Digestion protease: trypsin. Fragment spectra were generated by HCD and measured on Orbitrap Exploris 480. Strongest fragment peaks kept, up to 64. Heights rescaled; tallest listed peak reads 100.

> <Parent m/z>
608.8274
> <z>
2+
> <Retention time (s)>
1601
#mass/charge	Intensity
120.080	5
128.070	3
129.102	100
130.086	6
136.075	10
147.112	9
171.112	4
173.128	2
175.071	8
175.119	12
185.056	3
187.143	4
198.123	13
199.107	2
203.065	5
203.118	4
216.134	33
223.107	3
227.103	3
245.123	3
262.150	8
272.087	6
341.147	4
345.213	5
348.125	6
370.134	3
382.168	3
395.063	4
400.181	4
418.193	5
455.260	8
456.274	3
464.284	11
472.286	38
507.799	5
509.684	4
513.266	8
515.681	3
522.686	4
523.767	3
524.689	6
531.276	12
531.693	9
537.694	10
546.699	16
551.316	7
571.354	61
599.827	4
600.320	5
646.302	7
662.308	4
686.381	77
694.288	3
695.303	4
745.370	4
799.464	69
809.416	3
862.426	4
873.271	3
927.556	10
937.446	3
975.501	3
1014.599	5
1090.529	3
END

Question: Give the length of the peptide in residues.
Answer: Residues: 11.

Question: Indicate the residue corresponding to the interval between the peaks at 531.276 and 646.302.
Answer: Delta = 115.026; match: aspartate (D) (residue mass 115.027).

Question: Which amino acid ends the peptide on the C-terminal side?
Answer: Arginine, i.e. R.

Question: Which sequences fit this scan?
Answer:
1) DSSKIDVPLSR (prob. 99%)

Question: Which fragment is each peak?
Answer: a2 (175.071); y1 (175.119); b2-H2O (185.056); SK-H2O internal (198.123); b2 (203.065); SK internal (216.134); y2-NH3 (245.123); y2 (262.150); b3-H2O (272.087); b4-H2O (400.181); b4 (418.193); y4-NH3 (455.260); y8^2 (464.284); y4 (472.286); y9^2 (507.799); b5-H2O (513.266); b5 (531.276); y10^2 (551.316); y5 (571.354); precursor-H2O^2 (599.827); precursor-NH3^2 (600.320); b6 (646.302); y6 (686.381); b7 (745.370); y7 (799.464); y8 (927.556); y9 (1014.599)

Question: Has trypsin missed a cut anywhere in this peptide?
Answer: Missed sites: 1, after K4.

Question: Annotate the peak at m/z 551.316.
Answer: Peak m/z 551.316 -> y10^2: the last 10 residues (SSKIDVPLSR), charge 2+.

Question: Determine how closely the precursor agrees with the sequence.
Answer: Expected m/z 608.8302; deviation -4.7 ppm.